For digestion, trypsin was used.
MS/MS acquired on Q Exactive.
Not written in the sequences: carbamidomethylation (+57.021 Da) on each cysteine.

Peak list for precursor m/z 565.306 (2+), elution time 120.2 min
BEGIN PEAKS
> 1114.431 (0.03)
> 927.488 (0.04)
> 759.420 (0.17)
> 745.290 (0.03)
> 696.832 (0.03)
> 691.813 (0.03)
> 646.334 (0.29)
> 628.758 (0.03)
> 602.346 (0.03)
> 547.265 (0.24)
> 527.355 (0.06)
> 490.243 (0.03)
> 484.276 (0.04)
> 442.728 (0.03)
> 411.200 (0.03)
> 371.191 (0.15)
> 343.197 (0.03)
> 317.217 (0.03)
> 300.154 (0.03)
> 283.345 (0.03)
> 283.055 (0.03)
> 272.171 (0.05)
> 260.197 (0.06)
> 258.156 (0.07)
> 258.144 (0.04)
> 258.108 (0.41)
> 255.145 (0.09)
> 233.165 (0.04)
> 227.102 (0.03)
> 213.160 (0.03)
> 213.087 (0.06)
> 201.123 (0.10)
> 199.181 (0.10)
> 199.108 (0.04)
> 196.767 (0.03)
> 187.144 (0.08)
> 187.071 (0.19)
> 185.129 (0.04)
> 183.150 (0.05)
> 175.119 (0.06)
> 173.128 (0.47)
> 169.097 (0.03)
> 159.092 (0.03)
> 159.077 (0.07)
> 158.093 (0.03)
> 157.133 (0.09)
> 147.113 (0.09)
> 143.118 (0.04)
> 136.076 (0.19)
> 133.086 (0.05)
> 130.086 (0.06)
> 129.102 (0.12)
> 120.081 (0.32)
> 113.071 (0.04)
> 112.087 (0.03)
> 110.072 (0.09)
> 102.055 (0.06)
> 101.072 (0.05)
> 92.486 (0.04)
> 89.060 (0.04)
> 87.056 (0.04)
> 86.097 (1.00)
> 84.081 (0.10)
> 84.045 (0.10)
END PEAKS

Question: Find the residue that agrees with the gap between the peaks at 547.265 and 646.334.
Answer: The gap is 99.069, which matches valine (V), residue mass 99.068.

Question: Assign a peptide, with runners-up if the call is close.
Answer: DAAILVGSMPR (confidence 99%)

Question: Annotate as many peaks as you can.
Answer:
86.097  imm(L/I)
112.087  imm(R-NH3)
157.133  internal AI-CO
158.093  y1-NH3
159.077  a2
175.119  y1
185.129  internal AI
187.071  b2
213.160  internal LV
255.145  y2-NH3
258.108  b3
272.171  y2
343.197  a4
371.191  b4
484.276  b5
490.243  y4
547.265  y5
646.334  y6
759.420  y7

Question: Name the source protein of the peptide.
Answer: Malate dehydrogenase (LOC127355049, A0A8C4GJ15), residues 82 to 92 (other genes whose proteins hold it: 5).

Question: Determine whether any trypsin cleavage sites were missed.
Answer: The peptide contains none.

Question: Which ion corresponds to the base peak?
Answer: m/z: 86.097 | Ion: imm(L/I) | Description: the immonium ion of leucine or isoleucine